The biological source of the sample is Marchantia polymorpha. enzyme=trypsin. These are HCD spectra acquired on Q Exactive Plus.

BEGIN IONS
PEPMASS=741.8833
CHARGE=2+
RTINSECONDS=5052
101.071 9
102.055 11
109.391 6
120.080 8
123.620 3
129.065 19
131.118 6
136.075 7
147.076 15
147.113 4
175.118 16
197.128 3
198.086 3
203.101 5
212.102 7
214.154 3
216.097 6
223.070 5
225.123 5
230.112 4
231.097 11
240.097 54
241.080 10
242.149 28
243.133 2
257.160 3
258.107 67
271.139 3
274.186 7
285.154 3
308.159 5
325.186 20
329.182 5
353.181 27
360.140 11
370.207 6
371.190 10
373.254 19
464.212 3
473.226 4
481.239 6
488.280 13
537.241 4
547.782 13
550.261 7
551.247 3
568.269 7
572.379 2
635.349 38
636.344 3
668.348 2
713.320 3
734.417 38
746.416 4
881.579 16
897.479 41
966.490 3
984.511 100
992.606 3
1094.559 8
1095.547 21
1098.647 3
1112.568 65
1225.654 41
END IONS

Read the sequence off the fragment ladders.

Charge 2+ and m/z 741.8833 put the neutral mass of the precursor at 1481.752 Da.

With water plus a proton (19.018) as the starting point, the y ladder from the C-terminus reads:
y1 175.118: +156.100 = R
y2 274.186: +99.068 = V
y3 373.254: +99.068 = V
y4 488.280: +115.026 = D
y5 635.349: +147.069 = F
y6 734.417: +99.068 = V
y7 897.479: +163.062 = Y
y8 984.511: +87.032 = S
y9 1112.568: +128.057 = Q
y10 1225.654: +113.086 = L/I
MH+ exceeds the last y ion by 257.11, corresponding to a gap consistent with A + W, or E + Q

b ladder from the N-terminus, baseline proton = 1.007:
b2 258.107: +257.100 = a gap consistent with A + W, or C(+57.02) + P, or E + Q
b3 371.190: +113.083 = L/I

From these steps alone: <gap 257.100>LQSYVFDVVR. Mass does not tell L from I, so L stands for either.

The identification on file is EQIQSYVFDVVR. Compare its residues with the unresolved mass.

The gap of 257.100 is EQ, calculated 257.101.
Total: 1481.751 Da calculated, 1481.752 Da from the precursor.

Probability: 99%
Labelled peaks:
y8 984.511
b2 258.107
y9 1112.568
b2-H2O 240.097
y7 897.479
y10 1225.654
y5 635.349
y6 734.417
internal QI 242.149
b3-H2O 353.181
y9-NH3 1095.547
y3 373.254
y1 175.118
y4 488.280
y9-H2O 2+ 547.782
a1 102.055
b2-NH3 241.080
b3 371.190
immonium Q 101.071
y9-H2O 1094.559
immonium F 120.080
immonium Y 136.075
y2 274.186
b5-H2O 568.269
internal QIQ 370.207
b4-H2O 481.239
internal QS 216.097
internal IQS 329.182
a2 230.112
internal QI-CO 214.154
internal QS-H2O 198.086
y2-NH3 257.160
y11-H2O 2+ 668.348